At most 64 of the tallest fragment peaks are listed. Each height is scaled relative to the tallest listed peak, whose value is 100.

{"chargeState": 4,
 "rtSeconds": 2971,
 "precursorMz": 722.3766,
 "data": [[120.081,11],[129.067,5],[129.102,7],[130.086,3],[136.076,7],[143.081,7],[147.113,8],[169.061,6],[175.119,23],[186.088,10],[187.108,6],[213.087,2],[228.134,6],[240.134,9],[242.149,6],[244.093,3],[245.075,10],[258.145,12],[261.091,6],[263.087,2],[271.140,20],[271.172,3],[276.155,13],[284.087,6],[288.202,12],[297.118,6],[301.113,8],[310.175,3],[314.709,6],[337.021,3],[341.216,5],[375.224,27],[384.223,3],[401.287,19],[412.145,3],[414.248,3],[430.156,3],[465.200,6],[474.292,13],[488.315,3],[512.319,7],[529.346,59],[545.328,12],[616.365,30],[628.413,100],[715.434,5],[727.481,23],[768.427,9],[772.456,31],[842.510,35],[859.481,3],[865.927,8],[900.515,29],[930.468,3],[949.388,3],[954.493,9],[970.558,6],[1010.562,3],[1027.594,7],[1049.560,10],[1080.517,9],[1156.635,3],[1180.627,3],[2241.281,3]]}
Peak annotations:
ion	m/z
y1+ +K	147.11
y2+ +E	276.16
y3+ +V	375.22
y4+ +V	474.29
y5+ +A	545.33
y6+ +A	616.37
y7+ +V	715.43
y8+ +G	772.46
y10+ +GA	900.52
y1-H2O+	129.10
y1-NH3+	130.09
y2-H2O+	258.15
GAG internal	186.09
AGV internal	228.13
VAA internal	242.15
AAQ internal	271.14
VAAV internal	341.22
AAQL internal	384.22
Call: (+42.01)-MVLEVC(+57.02)QAVSQRAAQLC(+57.02)GAGVAAVVEK - good
Mods: acetylation on the N-terminus, carbamidomethylation on C6 and carbamidomethylation on C17
Molecular formula: C121H208N36O39S3
Theoretical neutral mass: 2885.4562 Da
Mass error: +7.3 ppm

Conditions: The sample was prepared from Homo sapiens. The peptide ions were fragmented by HCD.